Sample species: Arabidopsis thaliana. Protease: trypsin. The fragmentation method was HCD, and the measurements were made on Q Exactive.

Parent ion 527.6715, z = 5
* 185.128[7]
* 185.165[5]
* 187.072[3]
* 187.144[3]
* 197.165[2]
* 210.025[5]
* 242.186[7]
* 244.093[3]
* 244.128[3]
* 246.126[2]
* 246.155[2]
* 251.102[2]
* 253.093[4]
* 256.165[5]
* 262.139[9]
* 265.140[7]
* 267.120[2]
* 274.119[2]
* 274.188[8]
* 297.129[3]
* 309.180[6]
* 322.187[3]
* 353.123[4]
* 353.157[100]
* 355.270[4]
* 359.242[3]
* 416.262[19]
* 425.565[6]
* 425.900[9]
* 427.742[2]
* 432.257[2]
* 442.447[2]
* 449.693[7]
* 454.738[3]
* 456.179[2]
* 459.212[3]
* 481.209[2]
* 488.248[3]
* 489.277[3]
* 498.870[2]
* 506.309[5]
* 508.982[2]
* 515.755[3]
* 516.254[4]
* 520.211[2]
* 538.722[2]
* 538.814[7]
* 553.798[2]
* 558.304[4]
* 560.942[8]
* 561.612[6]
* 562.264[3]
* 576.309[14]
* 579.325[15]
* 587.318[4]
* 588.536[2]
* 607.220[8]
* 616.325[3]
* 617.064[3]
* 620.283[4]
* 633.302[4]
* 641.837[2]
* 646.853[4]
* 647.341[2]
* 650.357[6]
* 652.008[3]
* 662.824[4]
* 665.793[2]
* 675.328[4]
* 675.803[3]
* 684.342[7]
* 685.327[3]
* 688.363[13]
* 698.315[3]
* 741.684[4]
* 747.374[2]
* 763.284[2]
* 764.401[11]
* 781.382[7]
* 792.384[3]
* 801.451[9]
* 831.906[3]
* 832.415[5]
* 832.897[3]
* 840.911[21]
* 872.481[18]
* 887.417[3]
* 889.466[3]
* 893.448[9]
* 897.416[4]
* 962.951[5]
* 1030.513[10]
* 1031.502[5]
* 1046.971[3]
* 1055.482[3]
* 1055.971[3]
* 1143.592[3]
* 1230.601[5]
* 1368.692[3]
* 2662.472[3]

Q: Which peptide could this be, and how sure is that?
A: AVLKIGENEPSEHSIHENAYGLAR
Est. probability: 0.99

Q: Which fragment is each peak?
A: 246.16 = y2 | 355.27 = LKI internal | 359.24 = y3 | 416.26 = y4 | 515.76 = y9(2+) | 560.94 = y15(3+) | 579.33 = y5 | 650.36 = y6 | 675.33 = y12-H2O(2+) | 684.34 = y12(2+) | 741.68 = y20(3+) | 747.37 = y7-NH3 | 764.40 = y7 | 792.38 = y14(2+) | 831.91 = y15-H2O(2+) | 840.91 = y15(2+) | 893.45 = y8 | 1030.51 = y9 | 1046.97 = y19-NH3(2+) | 1055.48 = y19(2+) | 1143.59 = y10